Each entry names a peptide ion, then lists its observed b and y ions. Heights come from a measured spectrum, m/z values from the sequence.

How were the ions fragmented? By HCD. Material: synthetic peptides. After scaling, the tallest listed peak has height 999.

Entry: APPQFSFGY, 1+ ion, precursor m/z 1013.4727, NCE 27
169.097 238 b2
182.081 8 y1
239.103 8 y2
266.150 71 b3
386.171 38 y3
394.208 350 b4
473.203 14 y4
541.277 555 b5
620.271 70 y5
628.309 300 b6
748.330 18 y6
775.377 446 b7
832.399 219 b8
845.383 501 y7
942.436 999 y8

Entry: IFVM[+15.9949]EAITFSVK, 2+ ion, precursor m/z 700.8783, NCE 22
147.113 85 y1
246.181 17 y2
261.160 581 b2
333.213 108 y3
360.228 166 b3
480.282 74 y4
507.264 99 b4
521.268 110 y9^2
570.802 999 y10^2
581.329 233 y5
636.306 89 b5
644.336 393 y11^2
694.413 147 y6
707.343 118 b6
765.451 201 y7
820.427 67 b7
894.493 340 y8
921.475 20 b8
1041.529 506 y9
1068.543 19 b9
1140.597 569 y10
1287.665 74 y11

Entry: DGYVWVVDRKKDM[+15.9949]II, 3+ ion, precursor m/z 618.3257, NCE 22
132.102 64 y1
173.056 58 b2
245.186 14 y2
336.119 531 b3
392.221 18 y3
435.187 142 b4
460.273 50 y7^2
517.787 17 y8^2
567.321 65 y9^2
616.855 227 y10^2
621.267 30 b5
709.895 999 y11^2
759.429 741 y12^2
804.896 19 b13^2
840.961 125 y13^2
861.438 64 b14^2
869.471 20 y14^2